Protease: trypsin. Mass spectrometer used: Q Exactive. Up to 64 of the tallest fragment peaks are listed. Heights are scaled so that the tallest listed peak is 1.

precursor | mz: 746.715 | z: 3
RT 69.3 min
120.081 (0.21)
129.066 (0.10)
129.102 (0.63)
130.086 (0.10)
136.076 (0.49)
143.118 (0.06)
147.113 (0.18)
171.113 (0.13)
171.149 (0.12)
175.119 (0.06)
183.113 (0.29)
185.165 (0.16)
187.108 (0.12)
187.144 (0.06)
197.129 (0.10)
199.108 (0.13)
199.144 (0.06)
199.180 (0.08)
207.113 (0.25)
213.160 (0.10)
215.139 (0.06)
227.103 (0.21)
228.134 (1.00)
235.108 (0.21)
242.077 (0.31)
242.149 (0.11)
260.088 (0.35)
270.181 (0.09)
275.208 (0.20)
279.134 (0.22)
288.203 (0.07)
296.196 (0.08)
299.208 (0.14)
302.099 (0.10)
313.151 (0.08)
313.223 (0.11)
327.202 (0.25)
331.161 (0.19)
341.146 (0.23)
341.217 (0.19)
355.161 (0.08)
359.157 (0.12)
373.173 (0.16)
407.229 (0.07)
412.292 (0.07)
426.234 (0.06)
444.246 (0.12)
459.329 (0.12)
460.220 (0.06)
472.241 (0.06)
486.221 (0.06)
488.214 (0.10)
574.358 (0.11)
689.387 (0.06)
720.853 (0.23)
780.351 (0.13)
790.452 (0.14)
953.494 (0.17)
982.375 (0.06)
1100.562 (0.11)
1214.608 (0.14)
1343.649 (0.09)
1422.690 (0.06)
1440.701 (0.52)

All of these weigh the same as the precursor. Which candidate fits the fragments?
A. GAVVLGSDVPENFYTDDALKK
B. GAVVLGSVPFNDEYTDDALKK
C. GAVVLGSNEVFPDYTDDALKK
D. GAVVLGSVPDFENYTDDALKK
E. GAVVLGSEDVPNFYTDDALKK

A, i.e. GAVVLGSDVPENFYTDDALKK.

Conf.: firm
Peak annotations:
  120.081 imm(F)
  129.066 b2
  129.102 y1-H2O
  130.086 y1-NH3
  136.076 imm(Y)
  147.113 y1
  228.134 b3
  242.077 int. GSD-H2O
  260.088 int. GSD
  270.181 int. AVV
  275.208 y2
  299.208 a4
  302.099 int. DDA
  313.223 int. ALK
  327.202 b4
  341.146 int. PEN
  359.157 int. GSDV
  373.173 int. LGSD
  459.329 y4
  488.214 int. PENF
  574.358 y5
  689.387 y6
  720.853 y12(2+)
  953.494 y8
  1100.562 y9
  1214.608 y10
  1343.649 y11
  1422.690 y12-H2O
  1440.701 y12